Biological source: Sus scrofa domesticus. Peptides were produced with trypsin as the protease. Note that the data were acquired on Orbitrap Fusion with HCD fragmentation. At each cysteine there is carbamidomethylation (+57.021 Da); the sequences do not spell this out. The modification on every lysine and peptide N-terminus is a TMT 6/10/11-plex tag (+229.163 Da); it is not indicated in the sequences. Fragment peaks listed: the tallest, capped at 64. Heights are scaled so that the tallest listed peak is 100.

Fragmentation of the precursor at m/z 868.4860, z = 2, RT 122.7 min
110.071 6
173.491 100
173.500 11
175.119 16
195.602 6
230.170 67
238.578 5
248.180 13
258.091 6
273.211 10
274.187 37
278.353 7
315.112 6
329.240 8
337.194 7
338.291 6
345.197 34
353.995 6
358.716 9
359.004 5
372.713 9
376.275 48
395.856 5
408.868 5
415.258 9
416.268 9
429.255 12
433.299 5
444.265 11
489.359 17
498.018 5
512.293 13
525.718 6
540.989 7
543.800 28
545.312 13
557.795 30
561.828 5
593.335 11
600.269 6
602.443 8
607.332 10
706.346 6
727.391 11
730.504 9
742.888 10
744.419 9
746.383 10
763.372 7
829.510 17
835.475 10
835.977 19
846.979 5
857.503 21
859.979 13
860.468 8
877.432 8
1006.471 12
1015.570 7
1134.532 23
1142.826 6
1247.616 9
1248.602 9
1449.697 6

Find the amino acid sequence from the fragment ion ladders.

The precursor's neutral mass is 1734.957 Da, given m/z 868.4860 and charge 2+.

Here is the y series, read from the C-terminus and starting from water plus a proton (19.018):
y1 376.275: +357.257 = K(+229.16)
y2 489.359: +113.084 = L/I
y3 602.443: +113.084 = L/I
y4 730.504: +128.061 = Q
Gap from the last y ion to MH+: 1005.46 = an unread stretch

The b-ion series, read from the N-terminus, with a start of 1.007 (one proton):
b1 345.197: +344.190 = D with the terminal +229.16
b2 444.265: +99.068 = V
b3 545.312: +101.047 = T
b5 746.383: +201.071 = a mass that would fit N + S
b6 877.432: +131.049 = M
b7 1006.471: +129.039 = E
b8 1134.532: +128.061 = Q
b9 1247.616: +113.084 = L/I
Step from the final b ion to the whole peptide (MH+ - H2O): 470.34 = a mass that would fit K(+229.16) + L/I

Reading, N- to C-terminus: DVT{201.071}MEQLLK (unresolved stretches are given as masses). I and L are not distinguished.

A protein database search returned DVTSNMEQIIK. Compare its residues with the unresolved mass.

The gap of 201.071 is SN, calculated 201.075.
The peptide's calculated mass is 1734.959 Da.

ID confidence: firm, 99%
Annotation: intact tag at 230.170; b1 at 345.197; y1 at 376.275; a2 at 416.268; b2 at 444.265; y2 at 489.359; b3 at 545.312; y3 at 602.443; y4 at 730.504; b5 at 746.383; precursor-NH3^2+ at 859.979; b6 at 877.432; b7 at 1006.471; b8 at 1134.532; b9 at 1247.616